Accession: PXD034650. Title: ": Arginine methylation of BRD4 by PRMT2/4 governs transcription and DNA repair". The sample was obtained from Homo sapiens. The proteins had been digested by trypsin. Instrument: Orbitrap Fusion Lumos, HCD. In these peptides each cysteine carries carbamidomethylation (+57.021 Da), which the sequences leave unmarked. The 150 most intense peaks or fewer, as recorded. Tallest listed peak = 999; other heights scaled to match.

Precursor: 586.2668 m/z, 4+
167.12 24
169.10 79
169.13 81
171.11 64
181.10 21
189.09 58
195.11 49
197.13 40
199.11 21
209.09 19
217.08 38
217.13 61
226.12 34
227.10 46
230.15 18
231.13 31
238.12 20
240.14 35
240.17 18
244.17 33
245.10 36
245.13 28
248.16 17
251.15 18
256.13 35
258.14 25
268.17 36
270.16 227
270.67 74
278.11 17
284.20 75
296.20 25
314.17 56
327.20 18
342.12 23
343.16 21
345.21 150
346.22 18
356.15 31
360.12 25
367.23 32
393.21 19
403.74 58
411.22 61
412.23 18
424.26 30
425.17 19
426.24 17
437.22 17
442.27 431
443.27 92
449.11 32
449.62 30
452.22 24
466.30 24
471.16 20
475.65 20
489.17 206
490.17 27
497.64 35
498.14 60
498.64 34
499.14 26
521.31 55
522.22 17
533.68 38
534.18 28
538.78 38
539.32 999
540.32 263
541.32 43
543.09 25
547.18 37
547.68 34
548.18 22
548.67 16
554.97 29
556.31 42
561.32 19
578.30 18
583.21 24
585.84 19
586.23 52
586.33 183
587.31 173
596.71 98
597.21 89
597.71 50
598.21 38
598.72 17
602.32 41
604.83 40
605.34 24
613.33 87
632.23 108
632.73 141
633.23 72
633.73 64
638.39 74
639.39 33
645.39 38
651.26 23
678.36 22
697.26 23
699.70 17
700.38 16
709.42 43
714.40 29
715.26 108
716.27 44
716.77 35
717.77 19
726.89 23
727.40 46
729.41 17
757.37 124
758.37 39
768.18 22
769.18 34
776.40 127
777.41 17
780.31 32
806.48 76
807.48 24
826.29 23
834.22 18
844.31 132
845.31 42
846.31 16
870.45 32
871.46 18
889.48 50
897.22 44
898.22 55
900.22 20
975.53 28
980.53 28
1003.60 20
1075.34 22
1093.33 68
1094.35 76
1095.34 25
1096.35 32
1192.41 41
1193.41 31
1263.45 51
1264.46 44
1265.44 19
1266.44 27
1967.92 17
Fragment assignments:
- 248.16: y2 +TK
- 345.21: y3 +P
- 442.27: y4 +P
- 539.32: y5 +P
- 270.16: y5^2
- 638.39: y6 +V
- 709.42: y7 +A
- 806.48: y8 +P
- 403.74: y8^2
- 980.53: y10 +SS
- 245.10: b2 +M[Oxidation]P
- 360.12: b3 +D
- 489.17: b4 +E
- 768.18: b6 +PE[Cation:Fe]
- 897.22: b7 +E
- 1093.33: b9 +PV
- 1192.41: b10 +V
- 1263.45: b11 +A
- 230.15: y2-18
- 327.20: y3-18
- 424.26: y4-18
- 521.31: y5-18
- 181.10: b2-64
- 425.17: b4-64
- 471.16: b4-18
- 522.22: b5-64
- 1075.34: b9-18
- 167.12: internal PP-28
- 169.10: internal PA
- 169.13: internal PV-28
- 171.11: internal VA
- 195.11: internal PP
- 197.13: internal PV
- 199.11: internal PT
- 209.09: internal EP-18
- 227.10: internal EP
- 238.12: internal SPA-18
- 240.14: internal AVS-18
- 256.13: internal SPA
- 258.14: internal AVS
- 268.17: internal PAV
- 296.20: internal PVV
- 343.16: internal SSPA
- 367.23: internal PVVA
- 393.21: internal PPPT
- 466.30: internal PVVAV
- 270.67: y5^2 13C
- 346.22: y3 13C
- 443.27: y4 13C
- 490.17: b4 13C
- 540.32: y5 13C
- 541.32: y5 13C2
- 639.39: y6 13C
- 807.48: y8 13C
- 1094.35: b9 13C
- 1095.34: b9 13C2
- 1096.35: b9 13C3
- 1264.46: b11 13C
Peptide: M[Oxidation]PDEPEEPVVAVSSPAVPPPTK plus an iron(III) ion in place of three protons (+52.911 Da), site not determined (confidence 90%)
Source protein: Bromodomain-containing protein 4 (BRD4, O60885); Location: 457-478; Species: Homo sapiens